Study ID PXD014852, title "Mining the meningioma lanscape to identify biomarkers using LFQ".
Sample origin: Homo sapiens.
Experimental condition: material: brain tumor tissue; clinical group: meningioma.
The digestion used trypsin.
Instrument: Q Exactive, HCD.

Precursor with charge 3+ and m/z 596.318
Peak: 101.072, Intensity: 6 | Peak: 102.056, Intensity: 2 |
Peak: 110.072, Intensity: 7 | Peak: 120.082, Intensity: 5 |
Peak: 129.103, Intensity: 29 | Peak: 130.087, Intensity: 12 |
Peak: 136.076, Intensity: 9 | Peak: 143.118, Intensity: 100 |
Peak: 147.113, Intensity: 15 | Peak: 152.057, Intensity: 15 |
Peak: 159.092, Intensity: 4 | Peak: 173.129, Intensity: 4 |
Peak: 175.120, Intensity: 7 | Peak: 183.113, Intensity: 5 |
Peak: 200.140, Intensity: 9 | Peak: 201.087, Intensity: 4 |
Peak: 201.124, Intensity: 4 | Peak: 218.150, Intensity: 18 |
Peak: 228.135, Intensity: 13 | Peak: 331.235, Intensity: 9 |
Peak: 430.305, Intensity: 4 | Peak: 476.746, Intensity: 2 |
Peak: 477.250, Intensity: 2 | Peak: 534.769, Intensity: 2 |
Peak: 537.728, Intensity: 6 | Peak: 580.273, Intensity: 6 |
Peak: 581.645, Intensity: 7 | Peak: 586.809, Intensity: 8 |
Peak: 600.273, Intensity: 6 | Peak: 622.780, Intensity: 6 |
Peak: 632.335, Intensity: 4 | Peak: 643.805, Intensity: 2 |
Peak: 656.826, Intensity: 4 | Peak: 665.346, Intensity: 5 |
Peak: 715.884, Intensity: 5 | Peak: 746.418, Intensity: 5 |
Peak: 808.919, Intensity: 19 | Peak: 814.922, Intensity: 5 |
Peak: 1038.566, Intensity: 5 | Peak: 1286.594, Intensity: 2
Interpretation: (cam)-LGETYKDHENIVIAK - 85%; else something unlisted - 15%
Mods: carbamidomethylation on the N-terminus
Formula: C79H127N21O26
Monoisotopic mass: 1785.9261 Da
Source protein: Protein disulfide-isomerase (P4HB, P07237)
Identified fragments:
  102.056 immonium E
  110.072 immonium H
  129.103 y1-H2O
  130.087 y1-NH3
  136.076 immonium Y
  143.118 a1
  147.113 y1
  200.140 a2
  201.124 y2-NH3
  218.150 y2
  228.135 b2
  331.235 y3
  430.305 y4
  622.780 b10 2+
  715.884 y12 2+
  808.919 y14 2+
  1038.566 y9